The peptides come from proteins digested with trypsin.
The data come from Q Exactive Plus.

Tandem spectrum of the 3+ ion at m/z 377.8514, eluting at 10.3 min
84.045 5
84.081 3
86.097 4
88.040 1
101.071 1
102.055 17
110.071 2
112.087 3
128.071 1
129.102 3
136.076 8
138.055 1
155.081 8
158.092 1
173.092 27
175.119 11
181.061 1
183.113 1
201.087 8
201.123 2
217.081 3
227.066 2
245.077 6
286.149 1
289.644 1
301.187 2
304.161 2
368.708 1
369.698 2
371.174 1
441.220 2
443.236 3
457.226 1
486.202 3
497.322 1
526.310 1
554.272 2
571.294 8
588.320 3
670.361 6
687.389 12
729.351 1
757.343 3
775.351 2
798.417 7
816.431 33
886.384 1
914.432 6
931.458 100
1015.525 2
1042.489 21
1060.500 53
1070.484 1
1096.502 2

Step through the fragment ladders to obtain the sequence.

Precursor m/z 377.8514 at 3+ works out to 1130.532 Da neutral mass.

The y-ion series, read from the C-terminus, with a start of 19.018 (water plus a proton):
y1 175.119: +156.101 = R
y2 304.161: +129.042 = E
y4 588.320: +284.159 = a gap (could be Q + R, in either order)
y5 687.389: +99.069 = V
y6 816.431: +129.042 = E
y7 931.458: +115.027 = D
y8 1060.500: +129.042 = E
Beyond the last y ion, up to the whole peptide (MH+): 71.04 = A

Reading, N- to C-terminus: AEDEV<gap 284.159>ER (unresolved stretches are given as masses).

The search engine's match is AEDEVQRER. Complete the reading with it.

Gap 284.159 -> QR (284.160)
Total: 1130.532 Da calculated, 1130.532 Da from the precursor.

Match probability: 0.99
Ion assignments: 84.045 [imm E-18], 88.040 [imm D], 101.071 [imm Q], 102.055 [imm E], 112.087 [imm R-17], 158.092 [y1-17], 173.092 [a2], 175.119 [y1], 201.087 [b2], 217.081 [int. ED-28], 227.066 [int. ED-18], 245.077 [int. ED], 286.149 [y2-18], 304.161 [y2], 443.236 [y3-17], 457.226 [y7-18^2+], 571.294 [y4-17], 588.320 [y4], 670.361 [y5-17], 687.389 [y5], 798.417 [y6-18], 816.431 [y6], 914.432 [y7-17], 931.458 [y7], 1042.489 [y8-18], 1060.500 [y8]